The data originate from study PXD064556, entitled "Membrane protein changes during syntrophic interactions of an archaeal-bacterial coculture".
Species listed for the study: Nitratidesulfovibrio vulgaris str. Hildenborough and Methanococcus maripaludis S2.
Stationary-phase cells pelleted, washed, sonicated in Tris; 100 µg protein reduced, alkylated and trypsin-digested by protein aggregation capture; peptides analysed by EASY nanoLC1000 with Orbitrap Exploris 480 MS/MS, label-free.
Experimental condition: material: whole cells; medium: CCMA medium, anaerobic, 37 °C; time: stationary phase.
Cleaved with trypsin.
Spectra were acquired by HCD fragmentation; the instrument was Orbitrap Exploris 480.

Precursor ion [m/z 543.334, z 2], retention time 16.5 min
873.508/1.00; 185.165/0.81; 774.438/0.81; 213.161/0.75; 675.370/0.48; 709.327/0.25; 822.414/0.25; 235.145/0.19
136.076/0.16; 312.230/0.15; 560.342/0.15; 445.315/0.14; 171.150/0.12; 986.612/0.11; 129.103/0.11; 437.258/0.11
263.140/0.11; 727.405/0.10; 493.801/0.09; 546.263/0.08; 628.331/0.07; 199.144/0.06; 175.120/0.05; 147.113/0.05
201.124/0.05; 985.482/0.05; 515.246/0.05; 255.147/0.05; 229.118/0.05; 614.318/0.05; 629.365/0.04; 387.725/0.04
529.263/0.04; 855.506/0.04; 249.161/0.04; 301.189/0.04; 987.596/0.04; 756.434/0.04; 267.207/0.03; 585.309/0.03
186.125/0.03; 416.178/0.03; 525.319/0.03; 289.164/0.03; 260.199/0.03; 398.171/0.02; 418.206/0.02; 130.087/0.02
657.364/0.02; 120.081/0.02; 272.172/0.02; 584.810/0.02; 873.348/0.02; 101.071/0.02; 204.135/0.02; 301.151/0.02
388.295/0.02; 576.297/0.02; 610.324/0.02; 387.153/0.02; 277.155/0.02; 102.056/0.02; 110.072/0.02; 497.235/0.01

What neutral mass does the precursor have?
1084.653 Da, from (m/z − 1.00728) × 2.

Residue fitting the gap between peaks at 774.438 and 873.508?
The match is valine (V): gap 99.070, residue mass 99.068.

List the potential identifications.
VLVVDDGKLK (prob. 0.99)

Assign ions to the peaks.
873.508 (y(8)), 185.165 (a(2)), 774.438 (y(7)), 213.161 (b(2)), 675.370 (y(6)), 312.230 (b(3)), 560.342 (y(5)), 445.315 (y(4)), 171.150 (internal VV-28), 129.103 (y(1)-18), 437.258 (y(8)^2), 493.801 (y(9)^2), 199.144 (internal VV), 147.113 (y(1)), 387.725 (y(7)^2), 756.434 (y(7)-18), 186.125 (internal GK), 416.178 (internal DDGK), 260.199 (y(2)), 130.087 (y(1)-17), 657.364 (y(6)-18), 301.151 (internal DGK), 388.295 (y(3)), 387.153 (internal VDDG)
Probably co-isolated: VYIYQENR [z=2] - 175.120 (y(1)), 263.140 (b(2)), 289.164 (y(2)), 418.206 (y(3)), 546.263 (y(4)), 709.327 (y(5)), 822.414 (y(6)), 985.482 (y(7))